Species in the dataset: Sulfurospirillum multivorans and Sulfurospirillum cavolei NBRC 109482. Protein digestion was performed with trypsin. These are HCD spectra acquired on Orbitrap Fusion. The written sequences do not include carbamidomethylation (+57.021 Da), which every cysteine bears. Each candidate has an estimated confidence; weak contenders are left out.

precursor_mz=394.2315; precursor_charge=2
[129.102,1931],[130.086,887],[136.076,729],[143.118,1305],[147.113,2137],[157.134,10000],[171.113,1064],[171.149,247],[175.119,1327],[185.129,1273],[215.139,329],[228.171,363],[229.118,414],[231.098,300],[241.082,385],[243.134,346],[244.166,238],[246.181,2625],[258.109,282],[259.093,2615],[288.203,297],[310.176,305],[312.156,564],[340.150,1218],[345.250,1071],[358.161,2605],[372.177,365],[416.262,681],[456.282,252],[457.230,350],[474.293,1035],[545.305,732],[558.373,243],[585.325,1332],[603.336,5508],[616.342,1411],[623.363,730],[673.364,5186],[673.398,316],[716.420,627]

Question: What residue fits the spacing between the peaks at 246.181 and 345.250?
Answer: With a residue mass of 99.068, valine (V) matches the gap of 99.069.

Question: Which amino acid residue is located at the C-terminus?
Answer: K = lysine.

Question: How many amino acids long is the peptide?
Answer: 7 residues.

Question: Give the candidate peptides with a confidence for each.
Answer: AIEEVVK (99%)

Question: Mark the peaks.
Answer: a(2) = 157.13 | y(5) = 603.34 | y(2) = 246.18 | internal-EE = 259.09 | internal-EEV = 358.16 | y(1) = 147.11 | y(1)-H2O = 129.10 | y(5)-H2O = 585.33 | b(2) = 185.13 | internal-EEV-H2O = 340.15 | y(3) = 345.25 | y(4) = 474.29 | y(1)-NH3 = 130.09 | y(6) = 716.42 | internal-EV = 229.12 | internal-EE-H2O = 241.08 | internal-IEE = 372.18 | y(2)-H2O = 228.17 | internal-EEVV = 457.23 | internal-IE = 243.13 | internal-IE-CO = 215.14 | internal-EE-CO = 231.10 | y(4)-H2O = 456.28